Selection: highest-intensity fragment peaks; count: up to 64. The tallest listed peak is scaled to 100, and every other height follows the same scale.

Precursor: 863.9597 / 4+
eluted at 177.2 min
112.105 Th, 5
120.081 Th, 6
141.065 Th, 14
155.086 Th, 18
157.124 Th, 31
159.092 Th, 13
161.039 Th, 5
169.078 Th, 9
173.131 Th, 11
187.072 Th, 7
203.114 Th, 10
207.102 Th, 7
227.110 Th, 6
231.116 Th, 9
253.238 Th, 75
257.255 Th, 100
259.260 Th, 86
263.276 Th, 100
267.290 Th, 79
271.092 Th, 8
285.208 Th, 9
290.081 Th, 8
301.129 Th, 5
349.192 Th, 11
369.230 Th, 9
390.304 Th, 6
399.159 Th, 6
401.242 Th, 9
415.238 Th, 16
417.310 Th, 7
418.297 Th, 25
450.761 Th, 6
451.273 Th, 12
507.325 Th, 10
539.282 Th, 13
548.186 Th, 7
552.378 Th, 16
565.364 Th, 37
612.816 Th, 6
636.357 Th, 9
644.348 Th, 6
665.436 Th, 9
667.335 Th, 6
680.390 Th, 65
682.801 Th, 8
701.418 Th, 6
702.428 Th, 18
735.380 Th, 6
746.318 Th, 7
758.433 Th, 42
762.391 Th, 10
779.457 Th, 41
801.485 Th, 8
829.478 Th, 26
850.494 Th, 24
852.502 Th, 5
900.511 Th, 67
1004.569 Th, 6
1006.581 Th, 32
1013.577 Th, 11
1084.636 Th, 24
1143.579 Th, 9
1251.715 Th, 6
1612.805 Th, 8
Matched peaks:
| m/z | ion |
|---|---|
| 390.304 | a1 |
| 418.297 | b1 |
| 565.364 | y3 |
| 680.390 | y4 |
| 701.418 | b4 |
| 758.433 | b5 |
| 779.457 | y5 |
| 829.478 | b6 |
| 850.494 | y6 |
| 900.511 | b7 |
| 1006.581 | y8 |
| 1013.577 | b8 |
| 1084.636 | b9 |
| 1612.805 | b14-H2O |
Best hit: [TMTpro]-LPGEGAALADAC[Carbamidomethyl]EAMVTVMAALGVAVDGGK[TMTpro] - probable
Mods: a TMTpro tag on the N-terminus, carbamidomethylation on C12 and a TMTpro tag on K30
Molecular formula: C136[13C]14H252N34[15N]4O47S3
Matched intensity: 32%
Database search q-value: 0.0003
Measured neutral mass: 3451.810 Da
Residues whose order the peaks leave open: P2-E4, D10-L22, G23-V24, G28-K30

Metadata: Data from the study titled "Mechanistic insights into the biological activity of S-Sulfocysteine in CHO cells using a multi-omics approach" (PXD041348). Origin (species): Cricetulus griseus. Recorded for this sample: run type: fraction series; strain: CHO-K1 GS; material: cells; extract: tryptic peptides, high pH reversed-phase fraction; fraction: fraction 1. The peptides come from proteins digested with trypsin. Acquisition was done on timsTOF Pro.